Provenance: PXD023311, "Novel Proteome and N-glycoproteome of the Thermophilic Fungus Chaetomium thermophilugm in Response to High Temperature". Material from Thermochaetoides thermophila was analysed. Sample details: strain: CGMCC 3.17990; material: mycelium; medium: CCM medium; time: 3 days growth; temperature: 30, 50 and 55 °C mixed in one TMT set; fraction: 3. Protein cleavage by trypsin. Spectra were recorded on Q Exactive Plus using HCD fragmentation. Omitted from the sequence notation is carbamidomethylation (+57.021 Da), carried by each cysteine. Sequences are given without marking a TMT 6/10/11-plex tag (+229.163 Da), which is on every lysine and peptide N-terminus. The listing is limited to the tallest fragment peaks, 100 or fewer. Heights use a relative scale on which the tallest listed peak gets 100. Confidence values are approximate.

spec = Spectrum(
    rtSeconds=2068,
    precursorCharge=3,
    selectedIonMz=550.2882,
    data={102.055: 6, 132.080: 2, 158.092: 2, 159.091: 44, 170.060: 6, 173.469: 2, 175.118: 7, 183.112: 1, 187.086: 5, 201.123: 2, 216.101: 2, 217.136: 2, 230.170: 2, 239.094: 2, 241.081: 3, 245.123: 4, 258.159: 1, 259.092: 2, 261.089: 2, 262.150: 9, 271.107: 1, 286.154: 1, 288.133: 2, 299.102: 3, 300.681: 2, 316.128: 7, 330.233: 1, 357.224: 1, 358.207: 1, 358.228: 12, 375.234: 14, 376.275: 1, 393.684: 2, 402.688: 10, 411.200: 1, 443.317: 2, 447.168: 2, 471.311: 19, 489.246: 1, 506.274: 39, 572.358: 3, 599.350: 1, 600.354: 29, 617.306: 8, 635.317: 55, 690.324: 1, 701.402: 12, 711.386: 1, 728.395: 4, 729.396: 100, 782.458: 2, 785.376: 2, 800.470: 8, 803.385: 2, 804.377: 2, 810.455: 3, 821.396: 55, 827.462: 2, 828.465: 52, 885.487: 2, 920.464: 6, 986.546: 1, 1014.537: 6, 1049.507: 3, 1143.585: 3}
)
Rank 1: QLEEVWEMISR - 0.99
Modified residues: only the fixed ones
Molecular formula: C70[13C]4H118N17[15N]O22S
Error: -4.0 ppm
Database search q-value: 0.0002
From protein: Amidohydrolase-related domain-containing protein (CTHT_0051770, G0SDH2)
Residues: 169-179
Protein's organism: Chaetomium thermophilum
Assignments:
175.12: y1
262.15: y2
375.23: y3
506.27: y4
635.32: y5
821.40: y6
411.20: y6^2+
920.46: y7
1049.51: y8
358.23: b1
471.31: b2
600.35: b3
729.40: b4
828.47: b5
1014.54: b6
1143.59: b7
158.09: y1-17
245.12: y2-17
357.22: y3-18
358.21: y3-17
489.25: y4-17
617.31: y5-18
803.39: y6-18
804.38: y6-17
402.69: y6-17^2+
711.39: b4-18
810.46: b5-18
330.23: a1
443.32: a2
572.36: a3
701.40: a4
800.47: a5
986.55: a6
183.11: internal-IS-18
201.12: internal-IS
241.08: internal-EE-18
258.16: internal-VW-28
259.09: internal-EE
261.09: internal-EM
286.15: internal-VW
288.13: internal-WE-28
316.13: internal-WE
447.17: internal-WEM
102.06: immonium E
159.09: immonium W
230.17: cleaved tag